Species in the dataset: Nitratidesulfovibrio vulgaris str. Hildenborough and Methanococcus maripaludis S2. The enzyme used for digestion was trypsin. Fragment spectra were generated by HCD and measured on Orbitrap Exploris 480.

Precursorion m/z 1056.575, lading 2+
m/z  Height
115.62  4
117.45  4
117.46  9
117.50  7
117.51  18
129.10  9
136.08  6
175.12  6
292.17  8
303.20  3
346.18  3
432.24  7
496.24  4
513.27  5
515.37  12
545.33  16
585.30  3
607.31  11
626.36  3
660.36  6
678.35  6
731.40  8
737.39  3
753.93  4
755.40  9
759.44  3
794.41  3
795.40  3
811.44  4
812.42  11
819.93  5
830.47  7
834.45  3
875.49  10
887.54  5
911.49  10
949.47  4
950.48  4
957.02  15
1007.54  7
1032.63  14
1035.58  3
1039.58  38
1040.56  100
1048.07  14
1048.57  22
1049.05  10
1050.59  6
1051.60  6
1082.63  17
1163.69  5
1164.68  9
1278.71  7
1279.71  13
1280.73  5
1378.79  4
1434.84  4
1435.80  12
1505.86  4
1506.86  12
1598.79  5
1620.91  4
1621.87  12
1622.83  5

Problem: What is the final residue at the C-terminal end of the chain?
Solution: R, that is, arginine.

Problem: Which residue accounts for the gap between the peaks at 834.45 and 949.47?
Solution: For a gap of 115.02, the match is aspartate (D), with residue mass 115.03.

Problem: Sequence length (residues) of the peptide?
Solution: Its length is 18 residues.

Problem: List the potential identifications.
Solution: VTYKDAGVDIYKEDKVIR, 99%

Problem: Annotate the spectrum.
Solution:
ion	m/z
imm. Y	136.08
y1	175.12
b3-18	346.18
y4	515.37
b5	607.31
b6	678.35
y6	759.44
b8	834.45
y7	887.54
b9	949.47
b9+i	950.48
p-17^2	1048.07
y8	1050.59
y8+i	1051.60
y9	1163.69
y10	1278.71
y13	1505.86

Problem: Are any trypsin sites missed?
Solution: The enzyme failed to cut after K4, K12 and K15, giving a count of 3.

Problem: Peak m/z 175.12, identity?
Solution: m/z 175.12 is labelled y1, which refers to the last residue (R), charge 1+.